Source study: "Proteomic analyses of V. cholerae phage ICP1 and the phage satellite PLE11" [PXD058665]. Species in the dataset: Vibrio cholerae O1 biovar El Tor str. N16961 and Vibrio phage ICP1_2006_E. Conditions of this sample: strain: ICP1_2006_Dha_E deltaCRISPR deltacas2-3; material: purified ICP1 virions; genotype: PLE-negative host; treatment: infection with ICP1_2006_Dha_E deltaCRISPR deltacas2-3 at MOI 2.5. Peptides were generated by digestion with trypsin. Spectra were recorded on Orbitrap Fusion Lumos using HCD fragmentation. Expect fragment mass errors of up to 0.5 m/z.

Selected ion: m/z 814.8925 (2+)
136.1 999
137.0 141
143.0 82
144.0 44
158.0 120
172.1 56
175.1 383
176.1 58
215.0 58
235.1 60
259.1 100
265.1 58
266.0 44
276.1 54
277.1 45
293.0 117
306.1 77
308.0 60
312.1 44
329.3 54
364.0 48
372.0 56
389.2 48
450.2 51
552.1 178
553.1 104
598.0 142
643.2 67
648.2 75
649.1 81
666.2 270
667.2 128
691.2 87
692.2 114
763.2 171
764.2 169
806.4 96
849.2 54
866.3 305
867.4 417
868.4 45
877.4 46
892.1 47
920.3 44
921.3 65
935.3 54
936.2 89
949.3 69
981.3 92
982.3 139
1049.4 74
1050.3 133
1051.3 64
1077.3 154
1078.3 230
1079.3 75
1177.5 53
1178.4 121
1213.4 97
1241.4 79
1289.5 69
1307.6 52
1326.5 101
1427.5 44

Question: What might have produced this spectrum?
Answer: AAYEGRDGGAEYLTR
Confidence: 0.99

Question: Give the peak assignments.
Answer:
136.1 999 Y immonium
137.0 141 ?
143.0 82 b2
144.0 44 ?
158.0 120 y1-NH3
172.1 56 ?
175.1 383 y1
176.1 58 ?
215.0 58 ?
235.1 60 ?
259.1 100 y2-NH3
265.1 58 ?
266.0 44 ?
276.1 54 y2
277.1 45 ?
293.0 117 ?
306.1 77 b3
308.0 60 ?
312.1 44 ?
329.3 54 ?
364.0 48 ?
372.0 56 y3-NH3
389.2 48 y3
450.2 51 ?
552.1 178 y4
553.1 104 ?
598.0 142 y11 2+
643.2 67 ?
648.2 75 b6
649.1 81 ?
666.2 270 ?
667.2 128 ?
691.2 87 ?
692.2 114 ?
763.2 171 b7
764.2 169 ?
806.4 96 ?
849.2 54 ?
866.3 305 y8
867.4 417 ?
868.4 45 ?
877.4 46 b9
892.1 47 ?
920.3 44 a10
921.3 65 ?
935.3 54 ?
936.2 89 ?
949.3 69 ?
981.3 92 y9
982.3 139 ?
1049.4 74 a11
1050.3 133 ?
1051.3 64 ?
1077.3 154 b11
1078.3 230 ?
1079.3 75 ?
1177.5 53 y11-NH3
1178.4 121 ?
1213.4 97 ?
1241.4 79 ?
1289.5 69 ?
1307.6 52 ?
1326.5 101 ?
1427.5 44 ?

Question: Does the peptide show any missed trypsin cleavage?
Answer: Missed cleavage count: 1; located after R6.

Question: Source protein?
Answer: Putative major head protein (ORF122, F1D1E5, Vibrio phage), residues 224 to 238.

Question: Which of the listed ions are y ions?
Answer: y1, y2, y3, y4, y8, y9 and y11.